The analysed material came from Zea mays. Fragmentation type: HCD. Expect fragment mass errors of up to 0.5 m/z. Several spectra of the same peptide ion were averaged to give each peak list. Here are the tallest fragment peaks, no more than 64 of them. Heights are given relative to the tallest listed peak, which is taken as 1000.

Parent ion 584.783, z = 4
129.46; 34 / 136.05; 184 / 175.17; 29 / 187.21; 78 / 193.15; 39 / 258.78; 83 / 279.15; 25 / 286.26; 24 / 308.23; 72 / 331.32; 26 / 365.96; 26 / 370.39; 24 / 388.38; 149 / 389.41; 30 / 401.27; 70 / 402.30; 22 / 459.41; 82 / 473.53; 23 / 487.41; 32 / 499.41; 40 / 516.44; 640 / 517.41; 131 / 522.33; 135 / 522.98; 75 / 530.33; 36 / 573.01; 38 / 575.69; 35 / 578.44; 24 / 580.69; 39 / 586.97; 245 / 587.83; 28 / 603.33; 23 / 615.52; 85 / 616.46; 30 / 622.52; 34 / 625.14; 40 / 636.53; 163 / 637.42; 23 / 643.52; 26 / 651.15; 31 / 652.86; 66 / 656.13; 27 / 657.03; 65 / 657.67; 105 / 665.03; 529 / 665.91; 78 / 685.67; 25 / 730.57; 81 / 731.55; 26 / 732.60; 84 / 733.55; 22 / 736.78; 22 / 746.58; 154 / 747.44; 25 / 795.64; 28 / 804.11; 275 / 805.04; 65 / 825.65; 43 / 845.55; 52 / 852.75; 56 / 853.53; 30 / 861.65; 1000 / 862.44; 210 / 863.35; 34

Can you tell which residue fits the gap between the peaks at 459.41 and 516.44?
The match is glycine (G): gap 57.03, residue mass 57.02.

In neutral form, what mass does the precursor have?
2335.103 Da [(m/z − 1.00728) × 4].

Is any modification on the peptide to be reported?
None.

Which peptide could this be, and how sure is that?
REDEERLDEVGYDDVGGVRK (confident, 99%)

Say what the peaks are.
136.05 -> Imm-Y, 258.78 -> y5^2+, 401.27 -> b3, 459.41 -> y4, 499.41 -> y5-NH3, 516.44 -> y5, 517.41 -> y5 13C, 522.33 -> b8^2+, 530.33 -> b4, 586.97 -> b9^2+, 615.52 -> y6, 616.46 -> y6 13C, 636.53 -> b10^2+, 665.03 -> b11^2+, 730.57 -> y7, 731.55 -> y7 13C, 746.58 -> b12^2+, 804.11 -> b13^2+, 845.55 -> y8, 861.65 -> b14^2+

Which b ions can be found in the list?
b3, b4, b8, b9, b10, b11, b12, b13 and b14.

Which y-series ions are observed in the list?
y4, y5, y6, y7 and y8.

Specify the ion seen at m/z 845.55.
At m/z 845.55: y8, corresponding to the last 8 residues (DDVGGVRK), charge 1+.